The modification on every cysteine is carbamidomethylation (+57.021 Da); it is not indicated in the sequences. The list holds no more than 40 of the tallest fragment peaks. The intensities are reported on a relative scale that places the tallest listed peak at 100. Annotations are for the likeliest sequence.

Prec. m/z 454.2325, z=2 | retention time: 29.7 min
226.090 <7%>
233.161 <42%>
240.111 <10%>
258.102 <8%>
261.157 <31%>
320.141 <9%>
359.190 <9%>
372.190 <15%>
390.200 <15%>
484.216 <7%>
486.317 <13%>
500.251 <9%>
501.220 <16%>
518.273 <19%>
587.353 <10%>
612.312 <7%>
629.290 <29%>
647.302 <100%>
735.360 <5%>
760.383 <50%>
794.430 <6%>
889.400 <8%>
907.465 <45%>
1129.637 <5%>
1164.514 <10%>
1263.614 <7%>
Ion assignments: y5 (647.302); y6 (760.383); a2 (233.161); b2 (261.157); y5-H2O (629.290); b3 (390.200); b3-H2O (372.190); b4-H2O (500.251)
Shortlist: {"FLEQNEK": "fair"}
Measured neutral mass: 906.450 Da

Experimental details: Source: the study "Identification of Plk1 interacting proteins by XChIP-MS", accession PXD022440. The sample under study is from Xenopus laevis. The study asks which chromatin-bound and nuclear proteins interact with Polo-like kinase 1 during unperturbed DNA replication in Xenopus egg extracts. Sperm nuclei replicated in extract for 15 or 60 minutes were cross-linked, their chromatin was sheared, and it was immunoprecipitated with anti-Plk1 or pre-immune control serum before shotgun proteomics. Formaldehyde cross-linked nuclei, sonication, immunoprecipitation with anti-Plk1 or pre-immune serum on protein A Sepharose, short SDS-PAGE, in-gel trypsin digestion; nanoRSLC C18 75 cm, 180 min gradient, TripleTOF 4600, DDA top 20 CID. Sample details: material: chromatin immunoprecipitate from sperm nuclei replicated in egg extract; extract: formaldehyde cross-linked chromatin immunoprecipitation, in-gel tryptic digest. The enzyme used for digestion was trypsin. Data were collected on TripleTOF 4600.